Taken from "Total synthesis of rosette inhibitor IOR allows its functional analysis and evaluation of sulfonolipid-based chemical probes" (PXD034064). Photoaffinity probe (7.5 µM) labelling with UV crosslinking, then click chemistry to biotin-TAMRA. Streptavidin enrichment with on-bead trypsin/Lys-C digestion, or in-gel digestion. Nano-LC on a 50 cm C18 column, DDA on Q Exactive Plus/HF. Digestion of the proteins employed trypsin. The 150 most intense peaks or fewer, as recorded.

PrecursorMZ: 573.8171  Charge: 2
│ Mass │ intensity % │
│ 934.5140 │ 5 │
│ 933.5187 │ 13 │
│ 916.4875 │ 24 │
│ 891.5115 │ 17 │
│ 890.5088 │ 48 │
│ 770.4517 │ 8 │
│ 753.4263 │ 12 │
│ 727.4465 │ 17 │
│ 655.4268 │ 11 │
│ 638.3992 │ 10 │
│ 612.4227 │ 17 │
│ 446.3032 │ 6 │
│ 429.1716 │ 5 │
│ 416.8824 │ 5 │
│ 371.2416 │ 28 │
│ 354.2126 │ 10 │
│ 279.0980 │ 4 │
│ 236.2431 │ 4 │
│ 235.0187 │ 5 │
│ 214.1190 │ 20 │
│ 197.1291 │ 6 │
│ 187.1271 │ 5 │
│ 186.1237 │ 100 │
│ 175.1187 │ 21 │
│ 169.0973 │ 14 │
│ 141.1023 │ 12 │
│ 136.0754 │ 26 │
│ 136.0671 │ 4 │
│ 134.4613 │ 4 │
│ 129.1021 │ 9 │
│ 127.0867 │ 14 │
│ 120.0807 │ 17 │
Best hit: NVYDLK[Carbamyl]PVR (85%)
Theoretical neutral mass: 1145.6193 Da; Explained intensity: 61%; Cleavages seen: 5 of 8; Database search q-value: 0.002; Precursor neutral mass: 1145.620 Da
Peak labels: 136.0754 = imm(Y), 175.1187 = y1, 186.1237 = a2, 187.1271 = a2 iso1, 197.1291 = int. PV, 214.1190 = b2, 279.0980 = int. YD, 354.2126 = y3-NH3, 371.2416 = y3, 638.3992 = y5-NH3, 655.4268 = y5, 753.4263 = y6-NH3, 770.4517 = y6, 916.4875 = y7-NH3, 933.5187 = y7, 934.5140 = y7 iso1